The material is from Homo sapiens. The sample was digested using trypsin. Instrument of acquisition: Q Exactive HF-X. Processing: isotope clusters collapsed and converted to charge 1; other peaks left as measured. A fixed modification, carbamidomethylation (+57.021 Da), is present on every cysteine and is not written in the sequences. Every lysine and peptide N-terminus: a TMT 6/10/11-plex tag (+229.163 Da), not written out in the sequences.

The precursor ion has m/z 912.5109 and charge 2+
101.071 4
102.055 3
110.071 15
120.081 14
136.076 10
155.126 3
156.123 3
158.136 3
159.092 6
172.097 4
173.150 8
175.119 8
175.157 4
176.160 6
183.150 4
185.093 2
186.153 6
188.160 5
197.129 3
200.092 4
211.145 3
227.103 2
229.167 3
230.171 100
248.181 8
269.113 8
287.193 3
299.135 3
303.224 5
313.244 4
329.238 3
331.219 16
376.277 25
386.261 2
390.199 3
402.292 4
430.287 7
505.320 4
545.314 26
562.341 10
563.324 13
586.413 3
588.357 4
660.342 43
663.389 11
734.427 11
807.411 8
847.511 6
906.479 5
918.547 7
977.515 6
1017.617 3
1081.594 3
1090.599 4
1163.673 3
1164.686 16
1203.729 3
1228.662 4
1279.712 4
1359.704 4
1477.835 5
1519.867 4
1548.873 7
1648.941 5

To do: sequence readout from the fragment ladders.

Precursor m/z 912.5109, charge 2+, neutral mass 1823.007 Da.

The y ions, taken from the C-terminus, build up from water plus a proton (19.018):
y1 376.277: +357.259 = K(+229.16)
y2 505.320: +129.043 = E
y3 562.341: +57.021 = G
y4 663.389: +101.048 = T
y5 734.427: +71.038 = A
y6 847.511: +113.084 = L/I
y7 918.547: +71.036 = A
y8 1017.617: +99.070 = V
y9 1164.686: +147.069 = F
y10 1279.712: +115.026 = tentatively D
Mass difference, last y ion to MH+: 544.30 = a gap that may be E + W, after taking off the terminal +229.16 (this step gives no order)

With a proton (1.007) as the starting point, the b ladder from the N-terminus reads:
b1 331.219: +330.212 = T with the terminal +229.16
b2 430.287: +99.068 = V
b3 545.314: +115.027 = D
b4 660.342: +115.028 = tentatively D
b5 807.411: +147.069 = F
b6 906.479: +99.068 = V
b7 977.515: +71.036 = A
b8 1090.599: +113.084 = L/I

So far the sequence reads TVD{115.028}FVALATGEK, with masses in place of the unread parts. Any L could be I.

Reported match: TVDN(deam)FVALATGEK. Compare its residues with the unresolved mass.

N(deam) accounts for the 115.028 gap (calc. 115.027).
The whole peptide comes to 1823.008 Da, against 1823.007 measured.

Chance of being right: 0.99
Fragment ions:
376.28,y1
505.32,y2
562.34,y3
663.39,y4
734.43,y5
847.51,y6
918.55,y7
1017.62,y8
1164.69,y9
1279.71,y10
331.22,b1
430.29,b2
545.31,b3
660.34,b4
807.41,b5
906.48,b6
977.52,b7
1090.60,b8
303.22,a1
402.29,a2
102.06,E immonium
120.08,F immonium
230.17,intact tag